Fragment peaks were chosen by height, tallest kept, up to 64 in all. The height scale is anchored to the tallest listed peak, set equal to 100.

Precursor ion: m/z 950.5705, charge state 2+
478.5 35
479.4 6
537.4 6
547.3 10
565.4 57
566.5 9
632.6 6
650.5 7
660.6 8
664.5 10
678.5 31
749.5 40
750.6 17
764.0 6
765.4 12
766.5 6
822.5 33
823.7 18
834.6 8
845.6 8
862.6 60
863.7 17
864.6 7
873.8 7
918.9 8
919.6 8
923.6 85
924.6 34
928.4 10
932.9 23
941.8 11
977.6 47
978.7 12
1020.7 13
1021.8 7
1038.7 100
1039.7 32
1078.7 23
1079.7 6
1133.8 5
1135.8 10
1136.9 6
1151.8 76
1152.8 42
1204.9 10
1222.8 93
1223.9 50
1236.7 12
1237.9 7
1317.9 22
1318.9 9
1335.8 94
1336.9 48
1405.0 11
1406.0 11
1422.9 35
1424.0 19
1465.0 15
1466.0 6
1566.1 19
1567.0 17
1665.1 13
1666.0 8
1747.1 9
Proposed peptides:
1. K(+8.01)VVTELALDTGTVSPLLK(+8.01) (high, 99%)
Modifications: a heavy SILAC label on K1 and a heavy SILAC label on K18
Calculated monoisotopic mass: 1899.1263 Da
Mass error: +0.1 ppm
Cleavages seen: 12 of 17
Organism: Staphylococcus aureus
Annotated peaks:
478.5 → y4
664.5 → y6
765.4 → y7
822.5 → y8
923.6 → y9
1038.7 → y10
1151.8 → y11
1222.8 → y12
1335.8 → y13
1465.0 → y14
1566.1 → y15
1665.1 → y16
678.5 → b6
749.5 → b7
862.6 → b8
977.6 → b9
1078.7 → b10
1135.8 → b11
1236.7 → b12
1422.9 → b14
1020.7 → y10-H2O
1133.8 → y11-H2O
1204.9 → y12-H2O
1747.1 → y17-NH3
547.3 → b5-H2O
660.6 → b6-H2O
845.6 → b8-NH3
537.4 → a5
650.5 → a6
834.6 → a8
565.4 → y5 or b5
1317.9 → b13-H2O or y13-H2O
941.8 → p-H2O²⁺
479.4 → y4+i
750.6 → b7+i
766.5 → y7+i
823.7 → y8+i
863.7 → b8+i
924.6 → y9+i
978.7 → b9+i
1021.8 → y10-H2O+i
1039.7 → y10+i
1079.7 → b10+i
1136.9 → b11+i
1152.8 → y11+i
1223.9 → y12+i
1237.9 → b12+i
1336.9 → y13+i
1424.0 → b14+i
1466.0 → y14+i
1567.0 → y15+i
1666.0 → y16+i

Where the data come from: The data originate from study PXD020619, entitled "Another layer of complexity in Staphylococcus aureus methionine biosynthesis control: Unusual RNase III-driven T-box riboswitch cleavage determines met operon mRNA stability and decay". Sample from Staphylococcus aureus subsp. aureus str. Newman. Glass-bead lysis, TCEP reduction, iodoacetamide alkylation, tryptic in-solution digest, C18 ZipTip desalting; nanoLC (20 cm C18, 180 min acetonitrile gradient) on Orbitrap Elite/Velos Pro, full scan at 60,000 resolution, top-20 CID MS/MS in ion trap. Enzymatic digestion was performed using trypsin. Fragment m/z values are accurate only to about 0.5.